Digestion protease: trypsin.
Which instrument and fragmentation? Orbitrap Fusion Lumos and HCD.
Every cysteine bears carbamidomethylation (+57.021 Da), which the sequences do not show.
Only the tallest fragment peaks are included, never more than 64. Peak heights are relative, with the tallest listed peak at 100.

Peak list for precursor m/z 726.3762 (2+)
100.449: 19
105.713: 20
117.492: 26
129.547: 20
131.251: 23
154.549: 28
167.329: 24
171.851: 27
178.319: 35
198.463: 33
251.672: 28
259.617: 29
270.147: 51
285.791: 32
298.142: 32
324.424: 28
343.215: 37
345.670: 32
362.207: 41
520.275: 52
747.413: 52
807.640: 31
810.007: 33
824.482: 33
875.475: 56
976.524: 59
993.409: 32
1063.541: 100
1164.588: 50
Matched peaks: y(3) at 362.207, y(5) at 520.275, y(7) at 747.413, y(8) at 875.475, y(9) at 976.524, y(10) at 1063.541, y(11) at 1164.588, b(3)-H2O at 270.147
Sequences that fit:
1. SSLTSTQVQSASQK | 99%
Molecular formula: C58H102N18O25
Calculated monoisotopic mass: 1450.7264 Da
Precursor error: +7.9 ppm
Order not shown by the fragments: S1-L3, V8-Q9, S10-A11, S12-K14